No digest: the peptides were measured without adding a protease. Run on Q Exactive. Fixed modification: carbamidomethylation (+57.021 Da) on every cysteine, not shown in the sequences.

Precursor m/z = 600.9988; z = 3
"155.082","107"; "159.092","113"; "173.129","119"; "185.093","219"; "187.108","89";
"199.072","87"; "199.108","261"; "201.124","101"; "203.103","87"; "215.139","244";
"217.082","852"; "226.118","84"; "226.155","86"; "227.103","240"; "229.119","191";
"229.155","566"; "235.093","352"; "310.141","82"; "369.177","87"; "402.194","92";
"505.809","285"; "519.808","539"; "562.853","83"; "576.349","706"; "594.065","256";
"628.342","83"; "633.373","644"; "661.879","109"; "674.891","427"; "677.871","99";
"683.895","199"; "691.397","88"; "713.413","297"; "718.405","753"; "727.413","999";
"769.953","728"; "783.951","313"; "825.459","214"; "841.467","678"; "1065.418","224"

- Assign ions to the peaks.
  * 235.093 = y2 +DT
* 229.119 = b2 +VE
* 519.808 = b9²⁺
* 576.349 = b10²⁺ +I
* 633.373 = b11²⁺ +N
* 683.895 = b12²⁺ +T
* 727.413 = b13²⁺ +S
* 783.951 = b14²⁺ +L
* 841.467 = b15²⁺ +D
* 217.082 = y2-H2O
* 825.459 = b7-NH3
* 674.891 = b12-H2O²⁺
* 718.405 = b13-H2O²⁺
* 201.124 = a2
* 185.093 = int SP
* 215.139 = int LT

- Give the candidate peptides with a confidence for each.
  VERRLTSPVINTSLDT (secure)

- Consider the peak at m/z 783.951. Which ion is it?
  m/z 783.951, ion b14²⁺, the first 14 residues (VERRLTSPVINTSL), charge 2+.

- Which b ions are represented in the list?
  b2, b9, b10, b11, b12, b13, b14 and b15.

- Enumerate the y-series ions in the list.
  y2.

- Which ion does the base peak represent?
  m/z: 727.413 | Ion: b13²⁺ | Description: the first 13 residues (VERRLTSPVINTS), charge 2+